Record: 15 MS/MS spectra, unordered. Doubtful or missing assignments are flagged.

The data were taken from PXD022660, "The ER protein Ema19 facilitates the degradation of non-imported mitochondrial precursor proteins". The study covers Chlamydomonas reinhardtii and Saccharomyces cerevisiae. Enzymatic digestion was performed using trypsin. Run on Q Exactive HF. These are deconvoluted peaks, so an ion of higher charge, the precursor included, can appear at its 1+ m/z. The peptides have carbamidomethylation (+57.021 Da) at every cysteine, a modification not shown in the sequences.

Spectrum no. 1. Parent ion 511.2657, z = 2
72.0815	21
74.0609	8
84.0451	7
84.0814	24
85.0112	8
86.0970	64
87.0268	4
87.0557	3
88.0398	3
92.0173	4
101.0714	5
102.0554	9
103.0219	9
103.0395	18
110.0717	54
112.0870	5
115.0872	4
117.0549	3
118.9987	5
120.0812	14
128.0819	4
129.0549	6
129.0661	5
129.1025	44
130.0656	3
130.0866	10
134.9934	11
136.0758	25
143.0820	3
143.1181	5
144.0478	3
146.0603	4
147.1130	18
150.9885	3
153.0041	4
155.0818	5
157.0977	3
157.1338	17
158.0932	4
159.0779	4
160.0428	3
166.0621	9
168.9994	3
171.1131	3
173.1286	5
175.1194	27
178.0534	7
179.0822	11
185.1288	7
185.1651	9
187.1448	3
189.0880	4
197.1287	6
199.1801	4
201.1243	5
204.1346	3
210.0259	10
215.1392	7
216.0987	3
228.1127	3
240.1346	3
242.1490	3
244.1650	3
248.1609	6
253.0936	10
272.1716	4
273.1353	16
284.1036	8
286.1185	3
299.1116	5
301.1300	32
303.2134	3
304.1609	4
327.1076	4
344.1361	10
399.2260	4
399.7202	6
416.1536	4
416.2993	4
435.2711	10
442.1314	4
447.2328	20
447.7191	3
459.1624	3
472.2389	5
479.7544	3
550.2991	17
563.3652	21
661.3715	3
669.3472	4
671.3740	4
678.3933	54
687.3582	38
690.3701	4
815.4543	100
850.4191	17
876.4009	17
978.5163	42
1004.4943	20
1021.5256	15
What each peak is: y1 +K (147.1130); y2 +R (303.2134); y3 +L (416.2993); y4 +F (563.3652); y5 +D (678.3933); y6 +H (815.4543); b2 +[Carbamyl]-YH (344.1361); b3 +D (459.1624); y1-H2O (129.1025); y1-NH3 (130.0866); y5-NH3 (661.3715); y6-H2O 2+ (399.2260); y6-NH3 2+ (399.7202); a1 (179.0822); parent (1021.5256); Imm-K-NH3 (84.0814); Imm-L/I (86.0970); Imm-D (88.0398); Imm-H (110.0717); Imm-R-NH3 (112.0870); Imm-F (120.0812); Imm-Y (136.0758)
Best hit: [Carbamyl]-YHDFLRK
Chance of being right: 0.80

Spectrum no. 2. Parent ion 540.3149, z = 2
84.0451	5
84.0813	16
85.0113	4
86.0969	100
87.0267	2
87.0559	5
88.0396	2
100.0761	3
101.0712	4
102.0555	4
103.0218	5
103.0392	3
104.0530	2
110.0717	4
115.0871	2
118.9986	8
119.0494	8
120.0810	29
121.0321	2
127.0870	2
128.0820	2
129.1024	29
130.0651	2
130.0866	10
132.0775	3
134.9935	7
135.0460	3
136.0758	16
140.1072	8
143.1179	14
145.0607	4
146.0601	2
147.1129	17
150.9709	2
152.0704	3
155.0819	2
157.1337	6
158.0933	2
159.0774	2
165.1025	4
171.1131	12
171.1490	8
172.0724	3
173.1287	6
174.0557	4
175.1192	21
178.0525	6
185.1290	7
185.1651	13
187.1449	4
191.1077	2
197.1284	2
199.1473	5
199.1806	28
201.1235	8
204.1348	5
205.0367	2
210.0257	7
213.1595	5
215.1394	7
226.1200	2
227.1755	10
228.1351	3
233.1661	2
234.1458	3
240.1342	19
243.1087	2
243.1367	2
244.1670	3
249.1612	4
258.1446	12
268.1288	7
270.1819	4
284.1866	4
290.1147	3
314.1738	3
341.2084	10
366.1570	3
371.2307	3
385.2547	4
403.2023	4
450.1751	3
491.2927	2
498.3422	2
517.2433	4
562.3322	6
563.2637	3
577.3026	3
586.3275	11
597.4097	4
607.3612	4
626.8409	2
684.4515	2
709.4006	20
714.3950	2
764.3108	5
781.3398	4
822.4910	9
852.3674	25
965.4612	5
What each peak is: y1 +R (175.1192); y4 +STK (491.2927); y5 +A (562.3322); y6 +F (709.4006); y7 +I (822.4910); b1 +[Carbamyl]-T (145.0607); b2 +L (258.1446); b3 +I (371.2307); y1-NH3 (158.0933); b2-H2O (240.1342); Imm-K-NH3 (84.0813); Imm-L/I (86.0969); Imm-F (120.0810)
Best hit: [Carbamyl]-TLIFASTKR
Chance of being right: 0.85

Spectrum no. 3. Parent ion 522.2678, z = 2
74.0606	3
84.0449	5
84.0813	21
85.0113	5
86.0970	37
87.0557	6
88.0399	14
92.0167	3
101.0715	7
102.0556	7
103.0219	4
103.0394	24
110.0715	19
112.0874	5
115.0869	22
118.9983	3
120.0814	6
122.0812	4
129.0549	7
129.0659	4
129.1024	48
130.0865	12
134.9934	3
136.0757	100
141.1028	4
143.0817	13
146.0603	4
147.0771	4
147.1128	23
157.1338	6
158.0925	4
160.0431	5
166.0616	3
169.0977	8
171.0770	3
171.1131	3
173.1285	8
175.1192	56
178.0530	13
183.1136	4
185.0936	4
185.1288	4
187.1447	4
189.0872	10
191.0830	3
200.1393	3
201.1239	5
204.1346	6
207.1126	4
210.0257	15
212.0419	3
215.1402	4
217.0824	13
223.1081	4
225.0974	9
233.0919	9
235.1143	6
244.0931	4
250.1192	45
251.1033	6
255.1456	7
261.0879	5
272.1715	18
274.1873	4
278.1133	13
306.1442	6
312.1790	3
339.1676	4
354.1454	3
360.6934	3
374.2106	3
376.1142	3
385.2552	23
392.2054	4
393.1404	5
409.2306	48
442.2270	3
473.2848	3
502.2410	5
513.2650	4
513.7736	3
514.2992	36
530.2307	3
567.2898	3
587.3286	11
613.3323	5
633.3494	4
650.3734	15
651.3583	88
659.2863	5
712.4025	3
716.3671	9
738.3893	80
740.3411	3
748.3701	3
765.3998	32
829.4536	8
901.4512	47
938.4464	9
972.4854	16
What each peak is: y1 +R (175.1192); y2 +P (272.1715); y3 +L (385.2552); y4 +E (514.2992); y5 +H (651.3583); y6 +S (738.3893); y7 +Y (901.4512); y8 +A (972.4854); b2 +AA (143.0817); b3 +Y (306.1442); b5 +SH (530.2307); b6 +E (659.2863); y1-NH3 (158.0925); y2-NH3 (255.1456); y5-H2O (633.3494); y6-H2O 2+ (360.6934); y7-H2O 2+ (442.2270); a2 (115.0869); a5 (502.2410); parent-H2O 2+ (513.2650); int YS-CO (223.1081); int SH (225.0974); int YS-H2O (233.0919); int YS (251.1033); Imm-E-H2O (84.0449); Imm-L/I (86.0970); Imm-E (102.0556); Imm-H (110.0715); Imm-R-NH3 (112.0874); Imm-Y (136.0757)
Best hit: AAYSHELPR
Chance of being right: 0.99

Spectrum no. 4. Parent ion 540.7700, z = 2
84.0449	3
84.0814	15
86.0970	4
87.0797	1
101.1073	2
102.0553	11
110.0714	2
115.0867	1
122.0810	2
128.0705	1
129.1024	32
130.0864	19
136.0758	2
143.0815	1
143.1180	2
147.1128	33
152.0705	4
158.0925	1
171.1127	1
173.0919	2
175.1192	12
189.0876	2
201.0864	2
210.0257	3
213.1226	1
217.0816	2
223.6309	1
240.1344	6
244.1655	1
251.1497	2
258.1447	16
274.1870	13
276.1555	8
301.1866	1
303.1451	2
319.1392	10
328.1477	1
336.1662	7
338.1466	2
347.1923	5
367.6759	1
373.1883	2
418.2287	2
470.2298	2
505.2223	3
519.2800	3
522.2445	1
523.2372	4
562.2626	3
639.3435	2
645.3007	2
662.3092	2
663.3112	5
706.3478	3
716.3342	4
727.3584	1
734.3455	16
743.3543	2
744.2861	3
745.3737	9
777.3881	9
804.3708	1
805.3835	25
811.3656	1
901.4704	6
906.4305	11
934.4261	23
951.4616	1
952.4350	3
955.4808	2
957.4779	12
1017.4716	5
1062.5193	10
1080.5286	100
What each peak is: no assignments
Best hit: unassigned

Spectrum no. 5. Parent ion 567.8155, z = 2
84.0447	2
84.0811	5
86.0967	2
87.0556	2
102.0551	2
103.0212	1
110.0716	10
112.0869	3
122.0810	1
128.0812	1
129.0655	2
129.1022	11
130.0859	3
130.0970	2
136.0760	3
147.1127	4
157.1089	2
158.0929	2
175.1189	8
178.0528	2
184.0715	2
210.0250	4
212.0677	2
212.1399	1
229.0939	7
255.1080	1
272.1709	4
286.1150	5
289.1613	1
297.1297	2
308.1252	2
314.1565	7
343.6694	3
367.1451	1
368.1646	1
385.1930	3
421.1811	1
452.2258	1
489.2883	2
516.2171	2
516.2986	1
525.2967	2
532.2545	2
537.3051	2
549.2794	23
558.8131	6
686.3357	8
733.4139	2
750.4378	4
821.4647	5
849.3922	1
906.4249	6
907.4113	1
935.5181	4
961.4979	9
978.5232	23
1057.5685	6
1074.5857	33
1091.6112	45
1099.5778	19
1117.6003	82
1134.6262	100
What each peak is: y1 +R (175.1189); y2 +P (272.1709); y6 (750.4378); y7 +A (821.4647); y8 2+ +R (489.2883); b2 +[Carbamyl]-NR (314.1565); b3 +A (385.1930); y1-H2O (157.1089); y1-NH3 (158.0929); y6-NH3 (733.4139); b2-NH3 (297.1297); b3-NH3 (368.1646); parent-H2O 2+ (558.8131); parent (1134.6262); Imm-Q-NH3 (84.0447); Imm-N (87.0556); Imm-R-NH3 (112.0869)
Best hit: [Carbamyl]-NRAPPQRPR
Chance of being right: 0.35

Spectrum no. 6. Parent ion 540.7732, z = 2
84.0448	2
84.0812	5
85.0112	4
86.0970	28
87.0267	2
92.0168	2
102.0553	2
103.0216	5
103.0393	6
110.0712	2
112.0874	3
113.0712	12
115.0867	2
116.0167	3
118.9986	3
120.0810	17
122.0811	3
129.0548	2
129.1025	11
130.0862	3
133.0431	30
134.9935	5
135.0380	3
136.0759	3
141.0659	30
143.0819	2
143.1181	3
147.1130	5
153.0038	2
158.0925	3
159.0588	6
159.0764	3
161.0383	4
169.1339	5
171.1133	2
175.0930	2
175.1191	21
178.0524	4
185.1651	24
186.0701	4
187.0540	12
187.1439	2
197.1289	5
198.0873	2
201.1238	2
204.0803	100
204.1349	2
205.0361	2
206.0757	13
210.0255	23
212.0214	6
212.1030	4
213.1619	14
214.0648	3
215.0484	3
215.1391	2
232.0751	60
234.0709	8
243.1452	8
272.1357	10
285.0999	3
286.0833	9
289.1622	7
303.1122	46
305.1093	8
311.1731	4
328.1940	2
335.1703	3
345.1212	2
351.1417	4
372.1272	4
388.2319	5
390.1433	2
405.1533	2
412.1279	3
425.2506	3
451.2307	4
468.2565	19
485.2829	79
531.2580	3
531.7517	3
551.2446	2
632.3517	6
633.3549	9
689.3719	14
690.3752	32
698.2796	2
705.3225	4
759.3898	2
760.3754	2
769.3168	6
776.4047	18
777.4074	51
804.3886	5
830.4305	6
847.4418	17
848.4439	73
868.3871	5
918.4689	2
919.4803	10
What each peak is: y1 +K (147.1130); y4 +DW[Dioxidation]A (551.2446); y5 +M[Oxidation] (698.2796); y6 +A (769.3168); y7 +V (868.3871); b2 +VL (213.1619); y1-H2O (129.1025); y1-NH3 (130.0862); y2-NH3 (201.1238); y6-CH4SO (705.3225); y7-CH4SO (804.3886); a2 (185.1651); Imm-K-NH3 (84.0812); Imm-L/I (86.0970)
Best hit: VLVAM[Oxidation]DW[Dioxidation]AK
Chance of being right: 0.40

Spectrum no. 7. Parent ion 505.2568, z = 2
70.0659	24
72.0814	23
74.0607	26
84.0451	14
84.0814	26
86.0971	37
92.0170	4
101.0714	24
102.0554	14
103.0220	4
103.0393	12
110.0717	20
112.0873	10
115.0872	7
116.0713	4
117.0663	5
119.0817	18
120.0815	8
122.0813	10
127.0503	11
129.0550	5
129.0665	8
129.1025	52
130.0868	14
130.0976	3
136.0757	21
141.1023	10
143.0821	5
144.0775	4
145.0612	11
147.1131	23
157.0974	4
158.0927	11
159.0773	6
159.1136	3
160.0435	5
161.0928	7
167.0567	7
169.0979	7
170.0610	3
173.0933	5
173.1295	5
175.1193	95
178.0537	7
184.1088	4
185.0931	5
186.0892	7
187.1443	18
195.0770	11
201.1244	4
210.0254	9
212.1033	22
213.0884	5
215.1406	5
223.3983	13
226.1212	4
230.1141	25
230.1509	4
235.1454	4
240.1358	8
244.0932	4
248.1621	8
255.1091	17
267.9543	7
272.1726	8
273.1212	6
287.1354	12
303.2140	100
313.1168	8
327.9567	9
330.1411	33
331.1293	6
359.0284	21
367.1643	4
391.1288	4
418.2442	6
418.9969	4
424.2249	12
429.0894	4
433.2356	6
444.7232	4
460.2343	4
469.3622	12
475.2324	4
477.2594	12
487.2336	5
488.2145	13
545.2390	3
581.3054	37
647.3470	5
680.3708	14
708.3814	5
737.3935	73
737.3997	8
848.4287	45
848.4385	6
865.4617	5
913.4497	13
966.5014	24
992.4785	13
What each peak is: y1 +R (175.1193); y2 +K (303.2140); y3 +D (418.2442); y4 +Y (581.3054); y5 +V (680.3708); y6 +G (737.3935); y7 +Q (865.4617); y7 2+ (433.2356); b1 +[Carbamyl]-T (145.0612); b2 +Q (273.1212); b3 +G (330.1411); y1-NH3 (158.0927); y7-NH3 (848.4287); y7-H2O 2+ (424.2249); b2-H2O (255.1091); b3-NH3 (313.1168); a1 (117.0663); Imm-V (72.0814); Imm-T (74.0607); Imm-Q-NH3 (84.0451); Imm-K-NH3 (84.0814); Imm-Q (101.0714); Imm-R-NH3 (112.0873); Imm-Y (136.0757)
Best hit: [Carbamyl]-TQGVYDKR
Chance of being right: 0.90

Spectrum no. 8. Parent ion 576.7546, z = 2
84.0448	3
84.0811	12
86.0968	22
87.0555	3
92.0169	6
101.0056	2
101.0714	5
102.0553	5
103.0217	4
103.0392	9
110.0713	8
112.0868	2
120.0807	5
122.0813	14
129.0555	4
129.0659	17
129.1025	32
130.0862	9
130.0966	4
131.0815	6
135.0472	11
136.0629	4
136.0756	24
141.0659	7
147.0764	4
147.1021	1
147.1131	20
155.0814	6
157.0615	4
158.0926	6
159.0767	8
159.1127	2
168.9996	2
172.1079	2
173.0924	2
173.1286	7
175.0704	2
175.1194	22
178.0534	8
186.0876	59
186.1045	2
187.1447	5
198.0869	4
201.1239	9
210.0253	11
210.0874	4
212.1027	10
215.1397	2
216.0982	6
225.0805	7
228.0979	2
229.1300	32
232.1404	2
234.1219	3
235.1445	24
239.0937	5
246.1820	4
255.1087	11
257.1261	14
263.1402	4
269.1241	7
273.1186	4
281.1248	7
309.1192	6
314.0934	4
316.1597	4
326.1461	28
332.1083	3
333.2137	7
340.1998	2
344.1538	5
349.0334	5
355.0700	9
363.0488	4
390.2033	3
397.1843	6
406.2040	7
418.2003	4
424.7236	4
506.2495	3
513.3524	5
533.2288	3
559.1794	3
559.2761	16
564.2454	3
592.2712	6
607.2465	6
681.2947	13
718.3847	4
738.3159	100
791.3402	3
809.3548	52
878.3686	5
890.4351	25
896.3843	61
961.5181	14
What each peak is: y1 +R (175.1194); y4 +GSS (406.2040); y6 +GW[Dioxidation] (681.2947); y7 +G (738.3159); y8 +A (809.3548); y9 +S (896.3843); b2 +AG (129.0659); b3 +G (186.0876); b4 +A (257.1261); b5 +S (344.1538); y5-NH3 (607.2465); y8-H2O (791.3402); y9-H2O (878.3686); b5-H2O (326.1461); b6-H2O (397.1843); a2 (101.0714); a3 (158.0926); a4 (229.1300); a5 (316.1597); int AS-CO (131.0815); int AS-H2O (141.0659); int SS-CO (147.0764); int SS-H2O (157.0615); int AS (159.0767); int SS (175.0704); int GAS-H2O (198.0869); int GAS (216.0982); int GGAS (273.1186); Imm-R-NH3 (112.0868)
Best hit: AGGASAGGW[Dioxidation]GSSR
Chance of being right: 0.90

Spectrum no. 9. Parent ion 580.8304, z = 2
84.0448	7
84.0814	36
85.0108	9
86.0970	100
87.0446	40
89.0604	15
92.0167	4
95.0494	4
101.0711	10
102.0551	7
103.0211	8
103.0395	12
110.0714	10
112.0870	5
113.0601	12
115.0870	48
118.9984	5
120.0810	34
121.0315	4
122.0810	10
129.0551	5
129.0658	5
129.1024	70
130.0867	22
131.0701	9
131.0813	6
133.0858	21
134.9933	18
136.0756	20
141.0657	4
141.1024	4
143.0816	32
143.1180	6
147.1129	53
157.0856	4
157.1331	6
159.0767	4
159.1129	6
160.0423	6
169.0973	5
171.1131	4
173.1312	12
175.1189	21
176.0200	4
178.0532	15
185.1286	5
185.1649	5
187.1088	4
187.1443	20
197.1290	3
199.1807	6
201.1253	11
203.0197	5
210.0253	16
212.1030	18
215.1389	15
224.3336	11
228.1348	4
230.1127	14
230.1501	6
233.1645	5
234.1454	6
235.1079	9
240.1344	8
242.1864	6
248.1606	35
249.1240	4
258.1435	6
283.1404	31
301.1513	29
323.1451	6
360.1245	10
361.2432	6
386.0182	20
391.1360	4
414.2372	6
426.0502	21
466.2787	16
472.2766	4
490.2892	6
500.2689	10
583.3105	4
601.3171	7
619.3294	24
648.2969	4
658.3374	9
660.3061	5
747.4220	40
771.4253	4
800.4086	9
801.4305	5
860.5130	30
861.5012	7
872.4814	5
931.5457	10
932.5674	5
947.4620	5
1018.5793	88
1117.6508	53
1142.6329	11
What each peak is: y1 +K (147.1129); y2 +T (248.1606); y3 +I (361.2432); y4 +E (490.2892); y5 +E (619.3294); y6 +K (747.4220); y7 +L (860.5130); y8 +A (931.5457); y8 2+ (466.2787); y9 +S (1018.5793); b1 +[Carbamyl]-V (143.0816); b2 +S (230.1127); b3 +A (301.1513); b4 +L (414.2372); b7 +KEE (800.4086); y1-H2O (129.1024); y1-NH3 (130.0867); y2-H2O (230.1501); y4-H2O (472.2766); y5-H2O (601.3171); b2-H2O (212.1030); b3-H2O (283.1404); a1 (115.0870); int SA-CO (131.0813); int SA-H2O (141.0657); int AL-CO (157.1331); int SA (159.0767); int AL (185.1286); int IT-CO (187.1443); int IT-H2O (197.1290); int IT (215.1389); int KE-H2O (240.1344); int LK (242.1864); int KE (258.1435); int LKEE (500.2689); Imm-E-H2O (84.0448); Imm-K-NH3 (84.0814); Imm-L/I (86.0970); Imm-E (102.0551)
Best hit: [Carbamyl]-VSALKEEITK
Chance of being right: 0.90

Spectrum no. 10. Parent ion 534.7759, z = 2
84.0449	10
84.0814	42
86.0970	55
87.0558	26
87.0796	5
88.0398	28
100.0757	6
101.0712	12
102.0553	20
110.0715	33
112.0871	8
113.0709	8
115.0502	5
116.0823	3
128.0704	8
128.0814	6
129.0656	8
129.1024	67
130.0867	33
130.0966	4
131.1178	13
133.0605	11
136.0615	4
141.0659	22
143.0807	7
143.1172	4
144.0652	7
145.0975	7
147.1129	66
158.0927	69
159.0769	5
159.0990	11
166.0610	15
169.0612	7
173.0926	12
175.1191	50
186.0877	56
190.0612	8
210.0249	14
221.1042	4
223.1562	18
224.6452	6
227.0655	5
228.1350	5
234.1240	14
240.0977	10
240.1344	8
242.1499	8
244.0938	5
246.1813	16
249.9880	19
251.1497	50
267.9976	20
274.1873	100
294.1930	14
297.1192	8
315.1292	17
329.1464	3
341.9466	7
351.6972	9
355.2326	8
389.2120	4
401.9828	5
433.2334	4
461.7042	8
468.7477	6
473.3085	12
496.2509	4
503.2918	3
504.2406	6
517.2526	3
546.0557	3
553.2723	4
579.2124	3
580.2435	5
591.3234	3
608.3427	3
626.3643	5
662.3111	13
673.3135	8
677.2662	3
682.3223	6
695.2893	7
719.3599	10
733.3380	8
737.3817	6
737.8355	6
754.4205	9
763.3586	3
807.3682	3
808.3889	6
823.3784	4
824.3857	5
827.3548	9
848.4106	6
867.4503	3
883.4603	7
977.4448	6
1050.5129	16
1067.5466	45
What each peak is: y1 +K (147.1129); y2 +V (246.1813); y4 +NL (473.3085); y5 +H[Oxidation] (626.3643); y6 +Q (754.4205); y7 +E (883.4603); b2 +NA (186.0877); b3 +E (315.1292); b7 (823.3784); y1-H2O (129.1024); y1-NH3 (130.0867); y7-H2O 2+ (433.2334); y8-H2O 2+ (468.7477); b2-NH3 (169.0612); b3-H2O (297.1192); b5-NH3 (579.2124); a1 (87.0558); a2 (158.0927); int AEQ (329.1464); Imm-E-H2O (84.0449); Imm-K-NH3 (84.0814); Imm-L/I (86.0970); Imm-Q (101.0712); Imm-E (102.0553); Imm-H (110.0715)
Best hit: NAEQH[Oxidation]NLVK
Chance of being right: 0.75

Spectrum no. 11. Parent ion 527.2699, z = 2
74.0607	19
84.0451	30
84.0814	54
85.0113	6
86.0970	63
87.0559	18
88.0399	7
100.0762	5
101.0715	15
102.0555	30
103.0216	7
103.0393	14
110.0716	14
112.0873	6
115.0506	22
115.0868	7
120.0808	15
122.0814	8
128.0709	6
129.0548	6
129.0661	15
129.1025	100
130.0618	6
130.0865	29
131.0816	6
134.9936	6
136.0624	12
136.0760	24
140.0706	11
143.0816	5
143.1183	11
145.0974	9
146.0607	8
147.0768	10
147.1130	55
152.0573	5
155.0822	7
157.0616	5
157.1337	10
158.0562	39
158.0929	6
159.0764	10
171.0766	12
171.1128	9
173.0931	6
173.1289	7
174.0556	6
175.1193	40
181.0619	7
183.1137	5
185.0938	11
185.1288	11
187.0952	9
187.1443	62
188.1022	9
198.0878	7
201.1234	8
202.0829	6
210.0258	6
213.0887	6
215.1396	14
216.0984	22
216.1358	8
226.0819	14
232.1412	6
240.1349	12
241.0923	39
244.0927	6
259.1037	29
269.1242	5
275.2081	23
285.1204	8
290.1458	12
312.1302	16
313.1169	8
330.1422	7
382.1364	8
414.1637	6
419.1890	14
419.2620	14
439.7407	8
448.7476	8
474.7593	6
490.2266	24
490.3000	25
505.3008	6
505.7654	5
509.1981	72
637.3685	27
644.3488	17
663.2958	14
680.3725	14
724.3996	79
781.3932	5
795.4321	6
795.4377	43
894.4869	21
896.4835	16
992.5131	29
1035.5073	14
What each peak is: y1 +K (147.1130); y2 +K (275.2081); y4 +GS (419.2620); y5 +A (490.3000); y6 +F (637.3685); y7 +S (724.3996); y8 +A (795.4377); y9 +T (896.4835); y9 2+ (448.7476); b1 +[Carbamyl]-N (158.0562); b2 +T (259.1037); b3 +A (330.1422); y1-H2O (129.1025); y1-NH3 (130.0865); y9-H2O 2+ (439.7407); b2-H2O (241.0923); b3-H2O (312.1302); b3-NH3 (313.1169); a1 (130.0618); int AGS-H2O (198.0878); int AGS (216.0984); Imm-T (74.0607); Imm-K-NH3 (84.0814); Imm-N (87.0559); Imm-F (120.0808)
Best hit: [Carbamyl]-NTASFAGSKK
Chance of being right: 0.90

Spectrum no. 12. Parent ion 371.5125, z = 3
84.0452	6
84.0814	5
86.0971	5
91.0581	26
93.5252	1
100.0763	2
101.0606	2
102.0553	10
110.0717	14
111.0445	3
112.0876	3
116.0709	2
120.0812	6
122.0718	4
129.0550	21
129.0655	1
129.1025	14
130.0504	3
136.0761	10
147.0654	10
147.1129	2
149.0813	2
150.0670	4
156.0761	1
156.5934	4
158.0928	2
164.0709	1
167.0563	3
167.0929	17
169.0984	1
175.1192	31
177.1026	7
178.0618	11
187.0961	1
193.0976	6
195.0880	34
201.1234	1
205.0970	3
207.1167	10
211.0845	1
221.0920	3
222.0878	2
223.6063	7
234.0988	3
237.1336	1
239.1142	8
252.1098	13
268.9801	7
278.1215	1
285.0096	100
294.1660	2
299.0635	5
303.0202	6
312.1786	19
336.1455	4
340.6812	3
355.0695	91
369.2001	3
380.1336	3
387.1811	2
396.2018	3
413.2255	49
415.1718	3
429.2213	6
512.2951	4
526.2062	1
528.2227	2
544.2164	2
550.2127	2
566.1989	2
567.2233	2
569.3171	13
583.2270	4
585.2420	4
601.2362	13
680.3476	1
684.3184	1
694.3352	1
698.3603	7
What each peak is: no assignments
Best hit: not identified

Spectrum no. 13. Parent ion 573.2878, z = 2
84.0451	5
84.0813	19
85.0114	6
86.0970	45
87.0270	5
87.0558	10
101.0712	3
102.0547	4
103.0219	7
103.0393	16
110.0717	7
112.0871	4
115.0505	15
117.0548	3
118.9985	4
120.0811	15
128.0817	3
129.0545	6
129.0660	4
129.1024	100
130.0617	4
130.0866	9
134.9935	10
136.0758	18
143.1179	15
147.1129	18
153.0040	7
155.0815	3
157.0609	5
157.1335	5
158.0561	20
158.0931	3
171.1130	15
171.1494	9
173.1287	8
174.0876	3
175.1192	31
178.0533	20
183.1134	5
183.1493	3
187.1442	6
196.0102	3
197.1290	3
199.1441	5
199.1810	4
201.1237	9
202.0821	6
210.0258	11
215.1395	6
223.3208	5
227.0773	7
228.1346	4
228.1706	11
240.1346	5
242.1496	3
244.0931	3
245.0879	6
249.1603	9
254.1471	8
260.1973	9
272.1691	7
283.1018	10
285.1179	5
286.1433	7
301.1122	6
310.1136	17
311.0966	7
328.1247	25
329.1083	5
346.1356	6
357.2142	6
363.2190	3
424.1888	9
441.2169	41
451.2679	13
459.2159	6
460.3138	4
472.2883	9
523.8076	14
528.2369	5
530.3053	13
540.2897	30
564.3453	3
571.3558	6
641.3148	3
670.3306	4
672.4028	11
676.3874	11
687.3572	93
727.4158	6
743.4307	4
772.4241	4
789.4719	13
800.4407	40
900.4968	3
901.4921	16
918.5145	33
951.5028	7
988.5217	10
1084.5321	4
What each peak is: y1 +R (175.1192); y3 +HE (441.2169); y4 +V (540.2897); y5 +F (687.3572); y6 +I (800.4407); y7 +T (901.4921); y8 +S (988.5217); b1 +[Carbamyl]-N (158.0561); b2 +S (245.0879); b3 +T (346.1356); b4 +I (459.2159); y1-NH3 (158.0931); y5-NH3 (670.3306); b2-H2O (227.0773); b3-H2O (328.1247); b3-NH3 (329.1083); a1 (130.0617); Imm-E-H2O (84.0451); Imm-L/I (86.0970); Imm-N (87.0558); Imm-E (102.0547); Imm-H (110.0717); Imm-R-NH3 (112.0871); Imm-F (120.0811)
Best hit: [Carbamyl]-NSTIFVHER
Chance of being right: 0.90

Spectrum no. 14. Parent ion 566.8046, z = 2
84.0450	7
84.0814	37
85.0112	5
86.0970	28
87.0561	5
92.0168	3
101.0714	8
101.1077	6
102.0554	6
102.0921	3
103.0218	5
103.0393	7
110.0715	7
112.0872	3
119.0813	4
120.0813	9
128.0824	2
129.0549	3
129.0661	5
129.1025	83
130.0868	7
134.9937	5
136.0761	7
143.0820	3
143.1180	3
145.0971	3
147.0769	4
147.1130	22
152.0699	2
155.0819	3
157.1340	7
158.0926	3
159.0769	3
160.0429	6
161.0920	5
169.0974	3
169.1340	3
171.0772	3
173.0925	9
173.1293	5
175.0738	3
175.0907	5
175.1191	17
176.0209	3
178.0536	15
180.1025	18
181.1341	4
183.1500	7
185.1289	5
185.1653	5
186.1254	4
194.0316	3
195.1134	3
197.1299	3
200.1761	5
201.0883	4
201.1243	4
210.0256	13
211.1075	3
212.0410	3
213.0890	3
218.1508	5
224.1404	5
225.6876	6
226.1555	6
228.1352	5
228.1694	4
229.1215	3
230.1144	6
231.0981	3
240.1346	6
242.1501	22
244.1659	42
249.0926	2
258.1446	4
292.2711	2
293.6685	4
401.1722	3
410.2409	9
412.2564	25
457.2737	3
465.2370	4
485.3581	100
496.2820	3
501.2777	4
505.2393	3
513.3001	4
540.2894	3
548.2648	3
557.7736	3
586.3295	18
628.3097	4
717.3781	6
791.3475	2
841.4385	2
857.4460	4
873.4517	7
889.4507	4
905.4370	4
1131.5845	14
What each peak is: no assignments
Best hit: no peptide assigned

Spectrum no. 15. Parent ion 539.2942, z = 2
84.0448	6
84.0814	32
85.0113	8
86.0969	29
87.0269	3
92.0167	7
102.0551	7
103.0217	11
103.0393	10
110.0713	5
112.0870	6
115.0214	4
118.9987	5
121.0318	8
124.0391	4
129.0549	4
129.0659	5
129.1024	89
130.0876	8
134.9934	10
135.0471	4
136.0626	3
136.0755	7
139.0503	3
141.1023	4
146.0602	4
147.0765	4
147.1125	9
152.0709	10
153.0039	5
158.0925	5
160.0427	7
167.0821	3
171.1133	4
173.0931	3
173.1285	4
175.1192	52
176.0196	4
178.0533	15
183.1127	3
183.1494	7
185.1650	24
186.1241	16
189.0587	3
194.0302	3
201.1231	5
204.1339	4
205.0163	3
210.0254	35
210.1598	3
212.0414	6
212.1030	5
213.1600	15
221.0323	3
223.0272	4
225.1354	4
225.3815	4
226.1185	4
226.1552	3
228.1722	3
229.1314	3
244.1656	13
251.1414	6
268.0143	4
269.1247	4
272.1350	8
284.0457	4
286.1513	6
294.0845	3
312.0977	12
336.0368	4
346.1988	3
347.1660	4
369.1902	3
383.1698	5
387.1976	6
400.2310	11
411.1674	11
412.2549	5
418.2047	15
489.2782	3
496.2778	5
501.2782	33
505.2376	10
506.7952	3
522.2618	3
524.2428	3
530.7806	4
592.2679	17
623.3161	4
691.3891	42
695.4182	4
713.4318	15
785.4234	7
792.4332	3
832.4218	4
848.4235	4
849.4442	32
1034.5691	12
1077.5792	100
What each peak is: y1 +R (175.1192); y6 (691.3891); y6 2+ (346.1988); y7 +T (792.4332); y8 +G (849.4442); y9 2+ +K (489.2782); b2 +[Carbamyl]-GK (229.1314); b3 +G (286.1513); b4 +T (387.1976); y1-NH3 (158.0925); y8-NH3 (832.4218); b2-NH3 (212.1030); b3-NH3 (269.1247); b4-H2O (369.1902); parent-NH3 2+ (530.7806); parent (1077.5792); Imm-K-NH3 (84.0814); Imm-R-NH3 (112.0870)
Best hit: [Carbamyl]-GKGTPSFGKR
Chance of being right: 0.80